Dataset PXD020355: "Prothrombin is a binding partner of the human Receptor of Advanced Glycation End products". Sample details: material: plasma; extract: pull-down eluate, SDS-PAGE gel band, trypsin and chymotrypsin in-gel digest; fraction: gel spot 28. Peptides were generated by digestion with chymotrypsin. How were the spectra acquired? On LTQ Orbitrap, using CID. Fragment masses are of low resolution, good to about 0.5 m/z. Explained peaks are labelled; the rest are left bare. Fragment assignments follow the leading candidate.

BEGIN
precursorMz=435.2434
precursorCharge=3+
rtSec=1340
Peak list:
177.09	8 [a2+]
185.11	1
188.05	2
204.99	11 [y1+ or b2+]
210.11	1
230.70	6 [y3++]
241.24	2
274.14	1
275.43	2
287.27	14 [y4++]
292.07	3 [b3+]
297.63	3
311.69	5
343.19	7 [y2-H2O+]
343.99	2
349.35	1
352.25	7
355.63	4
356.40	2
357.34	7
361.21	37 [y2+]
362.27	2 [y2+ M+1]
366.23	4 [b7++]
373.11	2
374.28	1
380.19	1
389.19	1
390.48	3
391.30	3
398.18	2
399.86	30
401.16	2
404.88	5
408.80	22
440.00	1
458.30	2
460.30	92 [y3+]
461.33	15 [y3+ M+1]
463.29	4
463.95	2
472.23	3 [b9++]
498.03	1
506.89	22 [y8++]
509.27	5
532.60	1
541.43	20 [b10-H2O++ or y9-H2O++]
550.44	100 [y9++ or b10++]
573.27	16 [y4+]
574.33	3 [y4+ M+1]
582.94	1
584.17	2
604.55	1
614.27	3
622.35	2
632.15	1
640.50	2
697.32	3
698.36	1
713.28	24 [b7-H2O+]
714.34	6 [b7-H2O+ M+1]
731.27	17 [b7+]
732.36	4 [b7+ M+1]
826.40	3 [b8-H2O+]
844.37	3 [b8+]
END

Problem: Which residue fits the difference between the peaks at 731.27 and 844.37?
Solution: Gap of 113.10 observed, consistent with residue mass 113.08 for leucine or isoleucine (L/I).

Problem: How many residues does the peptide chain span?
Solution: The peptide has 11 residues.

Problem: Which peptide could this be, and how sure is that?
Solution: GFSPKDVLVRW (confidence 99%)

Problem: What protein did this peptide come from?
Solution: Immunoglobulin alpha-2 heavy chain (P0DOX2), residues 356 to 366; the same sequence is also encoded elsewhere (other genes: 2).

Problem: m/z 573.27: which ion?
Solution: The peak at m/z 573.27 is the ion y4+, which here means the last 4 residues (LVRW), charge 1+.